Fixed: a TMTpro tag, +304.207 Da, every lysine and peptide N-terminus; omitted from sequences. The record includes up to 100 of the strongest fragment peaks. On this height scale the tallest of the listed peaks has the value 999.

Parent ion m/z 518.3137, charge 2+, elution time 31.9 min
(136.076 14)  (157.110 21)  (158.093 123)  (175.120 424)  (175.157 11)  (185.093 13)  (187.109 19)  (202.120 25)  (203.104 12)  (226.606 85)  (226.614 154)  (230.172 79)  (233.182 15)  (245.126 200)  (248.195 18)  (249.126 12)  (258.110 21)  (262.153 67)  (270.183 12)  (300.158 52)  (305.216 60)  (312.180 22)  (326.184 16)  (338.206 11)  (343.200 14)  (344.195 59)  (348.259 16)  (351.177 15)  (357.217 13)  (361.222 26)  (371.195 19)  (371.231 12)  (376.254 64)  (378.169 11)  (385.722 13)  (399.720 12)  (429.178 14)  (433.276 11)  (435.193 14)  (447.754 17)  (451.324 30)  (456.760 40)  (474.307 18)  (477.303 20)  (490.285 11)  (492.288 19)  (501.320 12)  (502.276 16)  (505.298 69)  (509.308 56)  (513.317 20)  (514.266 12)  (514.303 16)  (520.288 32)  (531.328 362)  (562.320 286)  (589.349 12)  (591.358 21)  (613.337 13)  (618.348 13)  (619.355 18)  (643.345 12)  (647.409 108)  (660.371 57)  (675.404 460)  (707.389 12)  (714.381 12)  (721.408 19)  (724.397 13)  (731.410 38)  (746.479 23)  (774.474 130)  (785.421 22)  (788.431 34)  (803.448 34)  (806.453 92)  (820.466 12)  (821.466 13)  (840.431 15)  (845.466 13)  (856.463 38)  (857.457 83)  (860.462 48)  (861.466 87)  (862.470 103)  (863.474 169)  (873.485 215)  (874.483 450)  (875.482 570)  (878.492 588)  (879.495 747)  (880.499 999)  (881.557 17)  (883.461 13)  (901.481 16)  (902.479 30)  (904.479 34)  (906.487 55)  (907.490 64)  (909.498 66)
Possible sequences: {"AEGLVSR": "99%"}
Monoisotopic mass: 1034.6045 Da
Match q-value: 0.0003
Organism: Mus musculus
Fragment ions: y(1)-H2O = 157.110, y(1)-NH3 = 158.093, y(1) = 175.120, y(2)-NH3 = 245.126, y(2) = 262.153, int. GLV = 270.183, int. EGL = 300.158, tag ion = 305.216, y(3)-NH3 = 344.195, a(1) = 348.259, int. GLVS = 357.217, y(3) = 361.222, b(1) = 376.254, y(4) = 474.307, a(2) = 477.303, b(2) = 505.298, prec-H2O(2+) = 509.308, y(5)-H2O = 513.317, y(5)-NH3 = 514.303, y(5) = 531.328, b(3) = 562.320, y(6)-NH3 = 643.345, a(4) = 647.409, y(6) = 660.371, b(4) = 675.404, a(5) = 746.479, b(5) = 774.474

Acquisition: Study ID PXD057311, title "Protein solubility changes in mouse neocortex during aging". Sample organism: Mus musculus. Sample details: run type: fraction series; material: neocortex; fraction: basic pH fraction 54. Enzyme used for proteolysis: trypsin. Acquisition: HCD on Orbitrap Exploris 480.